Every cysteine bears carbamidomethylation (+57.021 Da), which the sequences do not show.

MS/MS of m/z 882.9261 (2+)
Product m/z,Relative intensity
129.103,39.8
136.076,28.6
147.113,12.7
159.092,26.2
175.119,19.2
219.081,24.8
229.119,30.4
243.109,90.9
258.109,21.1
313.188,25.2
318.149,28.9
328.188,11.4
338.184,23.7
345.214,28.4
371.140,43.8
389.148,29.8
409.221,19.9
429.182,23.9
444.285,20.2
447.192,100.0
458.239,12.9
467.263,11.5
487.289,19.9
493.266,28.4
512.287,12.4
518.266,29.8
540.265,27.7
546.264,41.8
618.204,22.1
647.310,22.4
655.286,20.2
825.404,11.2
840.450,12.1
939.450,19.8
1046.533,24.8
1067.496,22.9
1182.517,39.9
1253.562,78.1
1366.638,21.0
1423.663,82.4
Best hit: GGQVGLADQNGIDMAYR, confident
Modifications: none
Elemental formula: C73H117N23O26S
Theoretical neutral mass: 1763.8261 Da
Error: +6.5 ppm
Explained intensity: 45%
Bonds covered: 13 of 16
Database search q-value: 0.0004
Annotated peaks:
175.119	y1+
338.184	y2+
409.221	y3+
540.265	y4+
655.286	y5+
825.404	y7+
939.450	y8+
1067.496	y9+
1182.517	y10+
1253.562	y11+
1366.638	y12+
1423.663	y13+
243.109	b3+
512.287	b6+
229.119	internal ID
136.076	immonium Y

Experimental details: Biological source: Nematostella vectensis. Sample conditions: material: whole polyps (3 females pooled); strain: North Carolina population; treatment: control (20 °C, normal conditions). Proteins were cut into peptides with trypsin. Tandem mass spectra were obtained on Q Exactive by means of HCD fragmentation.